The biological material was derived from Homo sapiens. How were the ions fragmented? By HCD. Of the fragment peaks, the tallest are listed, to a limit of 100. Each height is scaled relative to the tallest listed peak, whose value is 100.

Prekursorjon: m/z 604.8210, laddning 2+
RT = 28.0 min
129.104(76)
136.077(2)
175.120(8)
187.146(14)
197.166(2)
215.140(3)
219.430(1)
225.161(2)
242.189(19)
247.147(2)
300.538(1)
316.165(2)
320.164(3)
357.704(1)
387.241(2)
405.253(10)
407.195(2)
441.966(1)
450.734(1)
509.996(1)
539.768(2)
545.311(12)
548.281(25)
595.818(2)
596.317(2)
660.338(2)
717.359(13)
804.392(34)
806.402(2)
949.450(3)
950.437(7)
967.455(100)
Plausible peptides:
1) LKYSGDQLER [99%]
Mods: none | Formula: C52H85N15O18 | Monoisotopic mass: 1207.6197 Da | Error: +6.4 ppm | Backbone bonds with an ion: 7 of 9 | From protein: Apoptosis facilitator Bcl-2-like protein 14 (BCL2L14, Q9BZR8) | Position in protein: 216-225 | Organism: Homo sapiens | Order not fixed by the main ion series: Q7-E9
Annotated peaks:
mz,ion
967.455,y8
804.392,y7
548.281,y9++
242.189,b2
717.359,y6
545.311,y4
405.253,b3
175.120,y1
950.437,y8-NH3
949.450,y8-H2O
387.241,b3-H2O
225.161,b2-NH3
596.317,precursor-H2O++ isotope
595.818,precursor-H2O++
539.768,y9-NH3++
136.077,imm(Y)
660.338,y5